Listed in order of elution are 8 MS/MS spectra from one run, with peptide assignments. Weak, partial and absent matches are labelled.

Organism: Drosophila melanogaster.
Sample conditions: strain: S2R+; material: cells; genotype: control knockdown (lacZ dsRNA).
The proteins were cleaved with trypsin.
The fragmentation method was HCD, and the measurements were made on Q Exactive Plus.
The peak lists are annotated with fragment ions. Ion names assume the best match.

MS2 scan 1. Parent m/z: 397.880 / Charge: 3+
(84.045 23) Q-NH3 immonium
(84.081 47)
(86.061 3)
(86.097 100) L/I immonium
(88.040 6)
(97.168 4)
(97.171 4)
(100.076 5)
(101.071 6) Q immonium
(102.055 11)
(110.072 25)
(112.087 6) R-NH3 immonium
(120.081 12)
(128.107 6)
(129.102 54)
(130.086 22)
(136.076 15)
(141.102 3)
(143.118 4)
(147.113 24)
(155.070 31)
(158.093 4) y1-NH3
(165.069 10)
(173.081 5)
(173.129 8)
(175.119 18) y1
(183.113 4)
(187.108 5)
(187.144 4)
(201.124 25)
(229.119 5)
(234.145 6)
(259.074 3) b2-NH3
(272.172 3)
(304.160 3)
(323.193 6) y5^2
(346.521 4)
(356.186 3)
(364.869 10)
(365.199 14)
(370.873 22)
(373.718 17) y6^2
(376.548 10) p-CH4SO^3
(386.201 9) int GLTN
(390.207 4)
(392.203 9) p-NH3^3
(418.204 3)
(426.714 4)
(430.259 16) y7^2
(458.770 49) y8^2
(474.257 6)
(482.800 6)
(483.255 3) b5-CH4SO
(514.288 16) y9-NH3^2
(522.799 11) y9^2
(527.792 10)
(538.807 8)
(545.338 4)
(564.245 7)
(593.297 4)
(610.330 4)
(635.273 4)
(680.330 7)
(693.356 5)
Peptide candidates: {"M[Oxidation]QGLTNSLRR": "good, 90%"}
Theoretical neutral mass: 1190.6190 Da
Bond coverage: 6 of 9
Protein: leucine--tRNA ligase (LeuRS-m, Q9VZ82)
Location: 700-709

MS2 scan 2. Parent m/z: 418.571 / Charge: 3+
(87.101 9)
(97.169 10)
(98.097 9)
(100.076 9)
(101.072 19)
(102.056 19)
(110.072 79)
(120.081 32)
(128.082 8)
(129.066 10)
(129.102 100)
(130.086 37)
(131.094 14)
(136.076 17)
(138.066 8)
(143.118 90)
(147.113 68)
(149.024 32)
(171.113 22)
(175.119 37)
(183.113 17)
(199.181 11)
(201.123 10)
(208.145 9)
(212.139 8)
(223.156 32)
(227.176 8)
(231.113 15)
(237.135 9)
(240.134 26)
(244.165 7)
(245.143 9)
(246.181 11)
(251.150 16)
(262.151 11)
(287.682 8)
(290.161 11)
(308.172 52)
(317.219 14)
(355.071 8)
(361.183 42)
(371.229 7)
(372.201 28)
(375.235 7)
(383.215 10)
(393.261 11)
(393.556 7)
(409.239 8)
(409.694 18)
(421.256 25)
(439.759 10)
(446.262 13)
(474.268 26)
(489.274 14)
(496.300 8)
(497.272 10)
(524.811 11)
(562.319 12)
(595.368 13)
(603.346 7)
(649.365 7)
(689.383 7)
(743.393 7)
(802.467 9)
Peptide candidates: no peptide assigned

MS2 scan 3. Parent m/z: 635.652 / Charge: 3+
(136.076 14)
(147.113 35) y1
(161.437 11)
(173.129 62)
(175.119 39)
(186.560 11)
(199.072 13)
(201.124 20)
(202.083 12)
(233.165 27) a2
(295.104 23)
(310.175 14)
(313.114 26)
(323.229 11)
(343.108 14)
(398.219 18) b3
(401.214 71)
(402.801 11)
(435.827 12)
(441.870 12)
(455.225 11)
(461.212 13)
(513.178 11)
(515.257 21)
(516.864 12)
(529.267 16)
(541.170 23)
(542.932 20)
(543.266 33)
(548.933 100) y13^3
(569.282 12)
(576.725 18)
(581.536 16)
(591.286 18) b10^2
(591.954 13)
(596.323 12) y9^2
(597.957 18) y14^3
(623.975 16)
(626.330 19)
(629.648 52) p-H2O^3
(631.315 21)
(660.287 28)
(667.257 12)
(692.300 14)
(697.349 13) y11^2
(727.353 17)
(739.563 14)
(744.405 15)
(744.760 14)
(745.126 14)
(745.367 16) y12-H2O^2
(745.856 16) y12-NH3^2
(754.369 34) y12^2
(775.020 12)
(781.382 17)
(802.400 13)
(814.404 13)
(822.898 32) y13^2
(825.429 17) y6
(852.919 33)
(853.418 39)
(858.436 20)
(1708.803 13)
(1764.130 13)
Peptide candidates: {"LFHNSDKTHTLVC[Nethylmaleimide]HK": "good, 85%"}
Theoretical neutral mass: 1903.9363 Da
Bond coverage: 8 of 14
Protein: DNA-directed RNA polymerase I subunit RPA2 (Polr1B, P20028)
Location: 1049-1063

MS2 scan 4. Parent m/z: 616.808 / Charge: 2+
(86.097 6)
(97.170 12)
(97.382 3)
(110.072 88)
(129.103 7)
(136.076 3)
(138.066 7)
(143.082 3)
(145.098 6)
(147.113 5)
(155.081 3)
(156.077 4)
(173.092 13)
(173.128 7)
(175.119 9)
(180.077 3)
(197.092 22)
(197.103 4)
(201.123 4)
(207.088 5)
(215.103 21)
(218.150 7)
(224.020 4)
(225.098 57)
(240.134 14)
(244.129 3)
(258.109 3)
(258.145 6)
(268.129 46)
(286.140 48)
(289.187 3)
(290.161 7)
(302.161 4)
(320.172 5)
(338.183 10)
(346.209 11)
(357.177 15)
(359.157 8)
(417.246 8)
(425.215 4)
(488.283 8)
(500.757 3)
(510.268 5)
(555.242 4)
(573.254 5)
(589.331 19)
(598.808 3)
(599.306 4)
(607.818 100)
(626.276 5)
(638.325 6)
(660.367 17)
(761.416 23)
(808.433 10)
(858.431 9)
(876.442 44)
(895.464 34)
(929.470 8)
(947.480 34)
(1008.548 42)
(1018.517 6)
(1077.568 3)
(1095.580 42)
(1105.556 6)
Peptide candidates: no confident match

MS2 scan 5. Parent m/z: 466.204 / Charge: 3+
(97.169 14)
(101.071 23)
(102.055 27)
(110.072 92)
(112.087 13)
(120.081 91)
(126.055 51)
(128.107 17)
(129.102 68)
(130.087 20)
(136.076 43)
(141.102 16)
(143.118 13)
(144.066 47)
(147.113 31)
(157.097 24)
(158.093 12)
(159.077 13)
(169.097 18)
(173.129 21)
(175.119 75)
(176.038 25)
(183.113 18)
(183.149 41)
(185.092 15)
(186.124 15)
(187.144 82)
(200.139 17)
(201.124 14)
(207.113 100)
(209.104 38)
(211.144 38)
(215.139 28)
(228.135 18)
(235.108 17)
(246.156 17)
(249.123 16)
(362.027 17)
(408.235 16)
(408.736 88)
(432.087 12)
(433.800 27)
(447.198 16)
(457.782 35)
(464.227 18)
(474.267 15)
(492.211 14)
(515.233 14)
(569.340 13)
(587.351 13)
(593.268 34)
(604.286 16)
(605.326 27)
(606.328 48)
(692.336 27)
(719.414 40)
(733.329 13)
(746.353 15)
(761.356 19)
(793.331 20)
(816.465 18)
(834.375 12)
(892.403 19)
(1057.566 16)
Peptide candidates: no confident match

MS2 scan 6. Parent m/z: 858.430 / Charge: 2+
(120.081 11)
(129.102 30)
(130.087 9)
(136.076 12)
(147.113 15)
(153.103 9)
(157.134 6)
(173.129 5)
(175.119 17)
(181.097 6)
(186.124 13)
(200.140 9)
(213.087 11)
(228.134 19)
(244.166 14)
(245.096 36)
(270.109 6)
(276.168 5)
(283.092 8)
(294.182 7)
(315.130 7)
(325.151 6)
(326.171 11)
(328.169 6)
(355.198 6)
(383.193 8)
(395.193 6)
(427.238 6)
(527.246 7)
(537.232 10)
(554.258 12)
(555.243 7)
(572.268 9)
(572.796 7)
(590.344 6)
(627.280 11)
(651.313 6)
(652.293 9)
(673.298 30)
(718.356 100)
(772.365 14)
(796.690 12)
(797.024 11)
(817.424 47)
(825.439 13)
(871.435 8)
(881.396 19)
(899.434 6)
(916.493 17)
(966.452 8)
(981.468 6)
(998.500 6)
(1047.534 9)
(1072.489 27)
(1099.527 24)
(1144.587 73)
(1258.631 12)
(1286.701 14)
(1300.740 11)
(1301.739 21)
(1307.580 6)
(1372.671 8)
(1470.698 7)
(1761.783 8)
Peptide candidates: not identified

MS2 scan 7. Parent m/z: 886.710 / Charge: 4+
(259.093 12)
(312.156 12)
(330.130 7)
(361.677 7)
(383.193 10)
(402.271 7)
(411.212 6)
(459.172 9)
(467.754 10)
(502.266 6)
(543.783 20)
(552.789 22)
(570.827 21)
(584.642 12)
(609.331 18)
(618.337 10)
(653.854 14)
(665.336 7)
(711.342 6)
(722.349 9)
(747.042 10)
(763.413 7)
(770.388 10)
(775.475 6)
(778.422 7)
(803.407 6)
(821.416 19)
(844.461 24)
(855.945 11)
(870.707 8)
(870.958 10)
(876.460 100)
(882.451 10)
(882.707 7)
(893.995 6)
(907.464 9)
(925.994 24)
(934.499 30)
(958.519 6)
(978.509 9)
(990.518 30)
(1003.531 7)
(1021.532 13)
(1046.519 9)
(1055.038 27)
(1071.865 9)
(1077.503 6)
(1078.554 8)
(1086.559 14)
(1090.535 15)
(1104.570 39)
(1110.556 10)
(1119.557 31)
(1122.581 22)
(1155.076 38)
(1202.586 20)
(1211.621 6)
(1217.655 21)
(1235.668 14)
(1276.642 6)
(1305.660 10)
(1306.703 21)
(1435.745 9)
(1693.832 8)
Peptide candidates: unidentified

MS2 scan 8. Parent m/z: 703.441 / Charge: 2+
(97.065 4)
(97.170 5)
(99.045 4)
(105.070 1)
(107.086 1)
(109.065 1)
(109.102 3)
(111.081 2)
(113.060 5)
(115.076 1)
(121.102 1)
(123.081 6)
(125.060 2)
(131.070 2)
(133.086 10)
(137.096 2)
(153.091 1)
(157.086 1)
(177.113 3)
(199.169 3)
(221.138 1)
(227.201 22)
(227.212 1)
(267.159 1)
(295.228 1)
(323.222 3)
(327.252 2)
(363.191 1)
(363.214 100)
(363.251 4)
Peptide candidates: unassigned